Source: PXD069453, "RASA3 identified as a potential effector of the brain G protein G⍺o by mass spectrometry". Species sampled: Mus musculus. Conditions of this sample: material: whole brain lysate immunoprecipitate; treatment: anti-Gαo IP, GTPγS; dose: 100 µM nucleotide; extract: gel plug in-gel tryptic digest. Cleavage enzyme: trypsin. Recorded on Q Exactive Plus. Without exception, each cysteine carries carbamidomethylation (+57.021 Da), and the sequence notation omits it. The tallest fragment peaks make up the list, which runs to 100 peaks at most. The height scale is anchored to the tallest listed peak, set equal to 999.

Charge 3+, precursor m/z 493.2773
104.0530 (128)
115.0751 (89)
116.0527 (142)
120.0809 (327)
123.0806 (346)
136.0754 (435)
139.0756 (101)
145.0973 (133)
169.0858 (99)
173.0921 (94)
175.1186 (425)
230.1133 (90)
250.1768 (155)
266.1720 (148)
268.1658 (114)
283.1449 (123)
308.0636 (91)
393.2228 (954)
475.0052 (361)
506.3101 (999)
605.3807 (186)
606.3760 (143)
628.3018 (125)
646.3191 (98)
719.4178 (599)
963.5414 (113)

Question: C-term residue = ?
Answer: R, arginine.

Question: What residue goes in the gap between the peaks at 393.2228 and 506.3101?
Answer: Subtraction gives 113.0873, which matches the residue mass of leucine or isoleucine (L/I) (113.0841).

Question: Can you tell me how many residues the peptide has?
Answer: It has 13 residues.

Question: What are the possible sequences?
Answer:
* ATLTQMLNVIFAR (very high)

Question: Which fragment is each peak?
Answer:
104.05 → immonium M
120.08 → immonium F
145.10 → a2
173.09 → b2
175.12 → y1
230.11 → int. TQ
268.17 → b3-H2O
393.22 → y3
506.31 → y4
605.38 → y5
628.30 → b6-H2O
646.32 → b6
719.42 → y6
963.54 → y8